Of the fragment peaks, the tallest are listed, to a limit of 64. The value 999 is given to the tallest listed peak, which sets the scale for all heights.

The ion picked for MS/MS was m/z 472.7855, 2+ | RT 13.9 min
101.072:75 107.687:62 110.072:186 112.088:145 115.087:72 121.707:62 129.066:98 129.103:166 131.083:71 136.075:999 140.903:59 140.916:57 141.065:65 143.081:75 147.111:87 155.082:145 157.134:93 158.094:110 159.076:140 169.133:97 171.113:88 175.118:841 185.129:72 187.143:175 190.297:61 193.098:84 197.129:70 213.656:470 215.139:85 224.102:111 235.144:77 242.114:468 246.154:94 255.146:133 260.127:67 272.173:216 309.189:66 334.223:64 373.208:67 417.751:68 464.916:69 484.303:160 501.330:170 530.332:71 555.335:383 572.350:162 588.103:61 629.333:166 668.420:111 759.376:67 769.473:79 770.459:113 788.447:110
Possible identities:
* GTTIAAVRR [very high, 98%]
Explained intensity: 38%
Bonds covered: 5 of 8
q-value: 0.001
Source protein: ATP synthase subunit alpha (atpA, P9WPU7)
Position in protein: 213-221
Protein's organism: Mycobacterium tuberculosis
Observed mass: 943.556 Da
What each peak is: [(175.118, "y1+"), (242.114, "b3-H2O+"), (555.335, "y5-NH3+"), (501.330, "y4+"), (484.303, "y4-NH3+"), (112.088, "imm(R-NH3)"), (159.076, "b2+"), (770.459, "b8+"), (668.420, "y6-NH3+"), (158.094, "y1-NH3+"), (769.473, "y7-NH3+"), (131.083, "a2+"), (260.127, "b3+"), (373.208, "b4+"), (141.065, "b2-H2O+")]

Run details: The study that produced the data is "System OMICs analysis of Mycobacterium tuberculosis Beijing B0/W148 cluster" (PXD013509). Sample origin: Mycobacterium tuberculosis. Sample details: material: cells; medium: Middlebrook 7H9 with OADC; extract: whole-cell lysate, in-gel trypsin digest. The digest was prepared with trypsin. Mass spectrometer: Q Exactive.